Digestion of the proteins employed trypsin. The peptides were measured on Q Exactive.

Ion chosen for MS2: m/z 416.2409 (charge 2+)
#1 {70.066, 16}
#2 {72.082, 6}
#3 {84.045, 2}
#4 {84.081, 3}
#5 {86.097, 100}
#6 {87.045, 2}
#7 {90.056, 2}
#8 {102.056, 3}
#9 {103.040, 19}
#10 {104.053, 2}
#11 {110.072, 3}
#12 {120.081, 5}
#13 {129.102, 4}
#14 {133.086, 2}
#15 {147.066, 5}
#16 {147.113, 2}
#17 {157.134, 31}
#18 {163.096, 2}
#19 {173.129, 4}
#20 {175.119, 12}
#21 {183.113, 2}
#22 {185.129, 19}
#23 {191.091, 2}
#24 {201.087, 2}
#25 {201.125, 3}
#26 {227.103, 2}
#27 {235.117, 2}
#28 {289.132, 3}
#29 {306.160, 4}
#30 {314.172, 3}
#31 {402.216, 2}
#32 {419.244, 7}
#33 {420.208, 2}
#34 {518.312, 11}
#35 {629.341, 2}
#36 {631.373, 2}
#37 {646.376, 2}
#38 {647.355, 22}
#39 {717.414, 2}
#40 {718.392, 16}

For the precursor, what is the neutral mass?
The calculation (m/z − 1.00728) × 2 returns 830.467 Da.

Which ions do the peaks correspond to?
m/z 175.119: y1 +R
m/z 306.160: y2 +M
m/z 419.244: y3 +L
m/z 518.312: y4 +V
m/z 647.355: y5 +E
m/z 718.392: y6 +A
m/z 185.129: b2 +LA
m/z 314.172: b3 +E
m/z 289.132: y2-NH3
m/z 402.216: y3-NH3
m/z 629.341: y5-H2O
m/z 157.134: a2
m/z 201.087: internal AE
m/z 72.082: Imm-V
m/z 84.045: Imm-E-H2O
m/z 86.097: Imm-L/I
m/z 102.056: Imm-E
m/z 104.053: Imm-M

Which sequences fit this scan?
LAEVLMR [99%]

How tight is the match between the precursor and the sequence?
Theoretical m/z 416.2415; mass error -1.4 ppm.

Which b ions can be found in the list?
b2 and b3.

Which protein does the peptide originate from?
Lipoprotein (MXAN_4743, Q1D368), residues 176 to 182.